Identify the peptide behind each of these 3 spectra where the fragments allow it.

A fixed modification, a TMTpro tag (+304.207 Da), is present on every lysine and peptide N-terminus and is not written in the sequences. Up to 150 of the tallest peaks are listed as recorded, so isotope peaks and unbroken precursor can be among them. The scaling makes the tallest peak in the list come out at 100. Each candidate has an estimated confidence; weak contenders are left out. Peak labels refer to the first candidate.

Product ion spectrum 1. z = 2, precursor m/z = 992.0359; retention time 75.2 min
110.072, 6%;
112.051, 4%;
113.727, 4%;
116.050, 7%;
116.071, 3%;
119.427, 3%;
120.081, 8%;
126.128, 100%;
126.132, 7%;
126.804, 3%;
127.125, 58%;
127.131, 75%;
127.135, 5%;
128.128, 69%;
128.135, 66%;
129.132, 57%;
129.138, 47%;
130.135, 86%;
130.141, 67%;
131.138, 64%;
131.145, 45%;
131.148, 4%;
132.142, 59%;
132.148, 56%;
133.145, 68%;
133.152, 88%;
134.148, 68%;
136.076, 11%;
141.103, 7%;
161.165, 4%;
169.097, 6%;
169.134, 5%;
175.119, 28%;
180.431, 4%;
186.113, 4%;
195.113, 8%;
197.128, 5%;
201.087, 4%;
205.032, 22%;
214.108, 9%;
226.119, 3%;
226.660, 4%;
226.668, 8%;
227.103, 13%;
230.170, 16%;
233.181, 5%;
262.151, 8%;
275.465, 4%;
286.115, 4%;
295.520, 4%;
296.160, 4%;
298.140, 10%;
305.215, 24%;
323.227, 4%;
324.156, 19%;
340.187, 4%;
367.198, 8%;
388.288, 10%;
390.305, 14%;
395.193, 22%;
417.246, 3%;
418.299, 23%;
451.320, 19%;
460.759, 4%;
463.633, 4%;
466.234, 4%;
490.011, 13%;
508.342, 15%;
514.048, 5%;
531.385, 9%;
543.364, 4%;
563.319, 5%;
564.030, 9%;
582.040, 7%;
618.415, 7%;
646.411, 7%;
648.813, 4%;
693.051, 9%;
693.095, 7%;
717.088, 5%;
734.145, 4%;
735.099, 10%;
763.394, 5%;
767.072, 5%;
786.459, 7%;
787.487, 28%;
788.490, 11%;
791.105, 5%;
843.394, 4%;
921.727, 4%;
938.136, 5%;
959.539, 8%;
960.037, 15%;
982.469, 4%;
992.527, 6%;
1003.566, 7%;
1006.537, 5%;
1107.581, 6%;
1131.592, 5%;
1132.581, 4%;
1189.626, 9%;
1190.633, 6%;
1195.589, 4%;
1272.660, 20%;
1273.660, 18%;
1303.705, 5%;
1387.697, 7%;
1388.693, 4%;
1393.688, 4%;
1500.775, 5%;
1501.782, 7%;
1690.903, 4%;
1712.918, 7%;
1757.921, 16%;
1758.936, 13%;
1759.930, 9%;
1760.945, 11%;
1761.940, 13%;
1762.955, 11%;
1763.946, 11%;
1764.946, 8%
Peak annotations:
y1 175.119
y5 543.364
y7 787.487
y9 1003.566
y11 1189.626
b1 418.299
b2 531.385
b3 646.411
b8 1195.589
y12-64 1272.660
y13-64 1387.697
y14-64 1500.775
b8-64 1131.592
a1 390.305
a3 618.415
prec-64^2 959.539
tag ion 305.215
reporter ion 126.128
reporter ion 126.132
reporter ion 127.125
reporter ion 127.131
reporter ion 127.135
reporter ion 128.128
reporter ion 128.135
reporter ion 129.132
reporter ion 129.138
reporter ion 130.135
reporter ion 130.141
reporter ion 131.138
reporter ion 131.145
reporter ion 131.148
reporter ion 132.142
reporter ion 132.148
reporter ion 133.145
reporter ion 133.152
reporter ion 134.148
y7 iso1 788.490
prec-64^2 iso1 960.037
y11 iso1 1190.633
y12-64 iso1 1273.660
y13-64 iso1 1388.693
y14-64 iso1 1501.782
Shortlist:
1. LLDM[+15.9949]GETDLMLAALR picked at isotope +1 - 0.99
Calculated monoisotopic mass: 1981.0549 Da | Intensity explained: 70% | Cleavages seen: 8 of 14

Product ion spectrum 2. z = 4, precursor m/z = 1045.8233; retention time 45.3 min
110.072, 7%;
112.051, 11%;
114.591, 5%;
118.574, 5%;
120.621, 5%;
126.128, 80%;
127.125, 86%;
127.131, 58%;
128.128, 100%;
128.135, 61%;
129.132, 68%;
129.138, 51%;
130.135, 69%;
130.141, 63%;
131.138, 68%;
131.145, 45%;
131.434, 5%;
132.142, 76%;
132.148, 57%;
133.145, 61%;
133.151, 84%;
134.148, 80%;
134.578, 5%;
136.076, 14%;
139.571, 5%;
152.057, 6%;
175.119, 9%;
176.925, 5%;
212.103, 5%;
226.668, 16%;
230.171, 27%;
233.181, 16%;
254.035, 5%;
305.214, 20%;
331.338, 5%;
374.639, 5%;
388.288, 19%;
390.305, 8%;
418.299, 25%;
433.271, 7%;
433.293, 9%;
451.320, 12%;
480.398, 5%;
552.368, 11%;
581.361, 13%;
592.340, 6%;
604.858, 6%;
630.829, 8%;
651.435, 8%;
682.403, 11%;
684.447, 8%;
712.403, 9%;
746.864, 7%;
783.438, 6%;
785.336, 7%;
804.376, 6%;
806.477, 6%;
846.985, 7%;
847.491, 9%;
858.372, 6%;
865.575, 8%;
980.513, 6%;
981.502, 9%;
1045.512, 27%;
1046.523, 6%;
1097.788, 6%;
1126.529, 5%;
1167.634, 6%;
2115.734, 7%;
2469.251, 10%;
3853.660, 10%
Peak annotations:
y1 451.320
y2 552.368
y3 651.435
y7^2 684.447
b1 433.271
b2 865.575
b2^2 433.293
b7^2 682.403
b10^2 846.985
tag ion 305.214
reporter ion 126.128
reporter ion 127.125
reporter ion 127.131
reporter ion 128.128
reporter ion 128.135
reporter ion 129.132
reporter ion 129.138
reporter ion 130.135
reporter ion 130.141
reporter ion 131.138
reporter ion 131.145
reporter ion 132.142
reporter ion 132.148
reporter ion 133.145
reporter ion 133.151
reporter ion 134.148
b10^2 iso1 847.491
Shortlist:
1. QKPMNVGLSETQN[+0.9840]GGM[+15.9949]SQEAVGNIKVTK picked at isotope +1 - 0.75
2. QKPMNVGLSETQNGGM[+15.9949]SQEAVGNIKVTK picked at isotope +2 - 0.05
3. something else - 0.20
The 1 Da shift has two readings: isotope or deamidation.

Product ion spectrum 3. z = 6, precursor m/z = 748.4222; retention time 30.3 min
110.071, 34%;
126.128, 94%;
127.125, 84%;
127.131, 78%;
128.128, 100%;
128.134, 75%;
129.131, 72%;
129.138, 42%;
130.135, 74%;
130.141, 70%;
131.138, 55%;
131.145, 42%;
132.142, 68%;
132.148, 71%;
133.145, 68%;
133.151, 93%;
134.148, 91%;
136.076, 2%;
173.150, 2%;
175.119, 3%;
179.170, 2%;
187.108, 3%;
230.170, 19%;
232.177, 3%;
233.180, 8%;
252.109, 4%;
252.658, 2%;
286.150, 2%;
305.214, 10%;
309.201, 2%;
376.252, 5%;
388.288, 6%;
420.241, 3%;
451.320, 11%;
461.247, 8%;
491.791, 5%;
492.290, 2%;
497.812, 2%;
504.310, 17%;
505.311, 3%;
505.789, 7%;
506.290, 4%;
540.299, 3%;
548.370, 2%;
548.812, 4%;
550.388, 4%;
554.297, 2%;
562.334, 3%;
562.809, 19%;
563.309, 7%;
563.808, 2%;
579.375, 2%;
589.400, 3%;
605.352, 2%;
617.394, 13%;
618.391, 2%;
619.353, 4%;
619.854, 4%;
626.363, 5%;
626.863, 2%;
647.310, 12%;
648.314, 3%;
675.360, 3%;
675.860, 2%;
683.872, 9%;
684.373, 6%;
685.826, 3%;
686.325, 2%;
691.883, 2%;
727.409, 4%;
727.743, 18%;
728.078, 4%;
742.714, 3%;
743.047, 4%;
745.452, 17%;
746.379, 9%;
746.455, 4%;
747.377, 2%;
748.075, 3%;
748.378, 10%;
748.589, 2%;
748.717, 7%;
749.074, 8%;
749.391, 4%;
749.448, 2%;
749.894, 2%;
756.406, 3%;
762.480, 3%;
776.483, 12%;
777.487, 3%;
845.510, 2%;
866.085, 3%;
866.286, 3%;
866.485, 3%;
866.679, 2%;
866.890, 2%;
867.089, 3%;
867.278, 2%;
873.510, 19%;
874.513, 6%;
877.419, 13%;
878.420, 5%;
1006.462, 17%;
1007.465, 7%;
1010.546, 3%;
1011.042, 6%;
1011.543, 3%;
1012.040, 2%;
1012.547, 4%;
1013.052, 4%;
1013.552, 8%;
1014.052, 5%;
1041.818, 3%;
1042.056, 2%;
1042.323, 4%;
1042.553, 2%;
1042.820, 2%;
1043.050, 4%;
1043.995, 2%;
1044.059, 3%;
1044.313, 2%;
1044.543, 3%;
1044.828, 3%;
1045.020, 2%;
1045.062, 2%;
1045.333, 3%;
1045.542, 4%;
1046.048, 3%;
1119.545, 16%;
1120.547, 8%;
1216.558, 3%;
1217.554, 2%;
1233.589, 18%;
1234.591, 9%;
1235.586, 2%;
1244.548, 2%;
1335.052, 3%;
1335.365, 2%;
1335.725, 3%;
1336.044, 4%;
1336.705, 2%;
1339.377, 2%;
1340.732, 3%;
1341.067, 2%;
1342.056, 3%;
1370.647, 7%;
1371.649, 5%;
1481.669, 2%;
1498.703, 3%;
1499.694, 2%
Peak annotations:
y1 451.320
b1 376.252
b2 504.310
b3 617.394
b4 745.452
a3 589.400
tag ion 305.214
reporter ion 126.128
reporter ion 127.125
reporter ion 127.131
reporter ion 128.128
reporter ion 128.134
reporter ion 129.131
reporter ion 129.138
reporter ion 130.135
reporter ion 130.141
reporter ion 131.138
reporter ion 131.145
reporter ion 132.142
reporter ion 132.148
reporter ion 133.145
reporter ion 133.151
reporter ion 134.148
b2 iso1 505.311
b3 iso1 618.391
b4 iso1 746.455
Shortlist:
1. AQLQLLQKQLDEQLSKQPVGN[+0.9840]QEM[+15.9949]ENLK picked at isotope +1 - 0.15
2. AQLQLLQKQLDEQLSKQPVGNQEM[+15.9949]ENLK picked at isotope +2 - 0.10
3. AQLQLLQKQLDEQLSKQPVGNQEM[+15.9949]EN[+0.9840]LK picked at isotope +1 - 0.10
4. AQLQLLQ[+0.9840]KQLDEQLSKQPVGNQEM[+15.9949]ENLK picked at isotope +1 - 0.05
5. something else - 0.60
The 1 Da shift has two readings: isotope or deamidation.

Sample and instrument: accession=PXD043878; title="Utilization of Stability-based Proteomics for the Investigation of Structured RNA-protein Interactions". Species sampled: Homo sapiens. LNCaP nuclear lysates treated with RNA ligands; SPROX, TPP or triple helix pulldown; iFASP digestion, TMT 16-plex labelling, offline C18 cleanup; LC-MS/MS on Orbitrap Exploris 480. Sample conditions: strain: LNCaP; material: nuclear lysate. Cleavage enzyme: trypsin. Acquisition details: instrument Orbitrap Exploris 480, fragmentation HCD.